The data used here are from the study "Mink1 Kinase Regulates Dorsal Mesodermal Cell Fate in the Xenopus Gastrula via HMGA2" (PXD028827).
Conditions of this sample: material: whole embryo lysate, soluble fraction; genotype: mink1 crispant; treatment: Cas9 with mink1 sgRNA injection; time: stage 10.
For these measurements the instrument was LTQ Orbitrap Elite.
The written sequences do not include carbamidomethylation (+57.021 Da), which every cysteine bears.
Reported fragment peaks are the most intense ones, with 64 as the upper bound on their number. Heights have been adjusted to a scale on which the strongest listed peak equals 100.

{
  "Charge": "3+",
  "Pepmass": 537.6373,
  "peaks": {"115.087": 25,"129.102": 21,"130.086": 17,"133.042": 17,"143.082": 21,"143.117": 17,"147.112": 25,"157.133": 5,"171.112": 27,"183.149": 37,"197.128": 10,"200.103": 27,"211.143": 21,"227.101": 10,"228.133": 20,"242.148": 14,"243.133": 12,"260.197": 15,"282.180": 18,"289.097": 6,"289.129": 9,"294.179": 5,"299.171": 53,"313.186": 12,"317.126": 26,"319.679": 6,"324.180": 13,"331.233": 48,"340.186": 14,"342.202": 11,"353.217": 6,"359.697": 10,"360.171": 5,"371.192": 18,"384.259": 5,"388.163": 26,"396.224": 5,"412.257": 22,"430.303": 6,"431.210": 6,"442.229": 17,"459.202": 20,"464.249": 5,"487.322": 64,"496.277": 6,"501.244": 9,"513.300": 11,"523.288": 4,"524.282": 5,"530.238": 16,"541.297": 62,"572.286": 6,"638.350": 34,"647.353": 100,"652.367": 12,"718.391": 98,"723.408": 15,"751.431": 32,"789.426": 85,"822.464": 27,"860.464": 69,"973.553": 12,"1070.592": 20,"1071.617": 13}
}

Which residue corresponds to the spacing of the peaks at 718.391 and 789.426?
Spacing 71.035 -> alanine (A), residue mass 71.037.

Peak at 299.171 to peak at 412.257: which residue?
A residue mass of 113.084, that of leucine or isoleucine (L/I), matches the observed gap of 113.086.

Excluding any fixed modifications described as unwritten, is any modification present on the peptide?
Nope.

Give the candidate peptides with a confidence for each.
{"VAQLEPLAAACGVALK": "secure, 99%"}

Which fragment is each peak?
mz,ion
147.112,y1 +K
260.197,y2 +L
331.233,y3 +A
430.303,y4 +V
487.322,y5 +G
647.353,y6 +C
324.180,y6^2
718.391,y7 +A
359.697,y7^2
789.426,y8 +A
860.464,y9 +A
973.553,y10 +L
1070.592,y11 +P
171.112,b2 +VA
299.171,b3 +Q
412.257,b4 +L
541.297,b5 +E
638.350,b6 +P
751.431,b7 +L
822.464,b8 +A
129.102,y1-H2O
130.086,y1-NH3
523.288,b5-H2O
143.117,a2
384.259,a4
513.300,a5
115.087,AA-CO internal
143.082,AA internal
183.149,PL-CO internal
200.103,AQ internal
211.143,PL internal
227.101,EP internal
228.133,GVA internal
242.148,QL internal
243.133,LE internal
282.180,PLA internal
289.097,ACG internal
313.186,AQL internal
317.126,CGV internal
340.186,LEP internal
353.217,PLAA internal
371.192,QLE internal
388.163,ACGV internal
442.229,AQLE internal
133.042,C(cam) immonium

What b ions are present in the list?
b2, b3, b4, b5, b6, b7 and b8.

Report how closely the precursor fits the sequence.
Theoretical m/z = 537.6360, thus error = +2.4 ppm.

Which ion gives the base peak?
That's y6 at m/z 647.353, in other words the last 6 residues (CGVALK), charge 1+.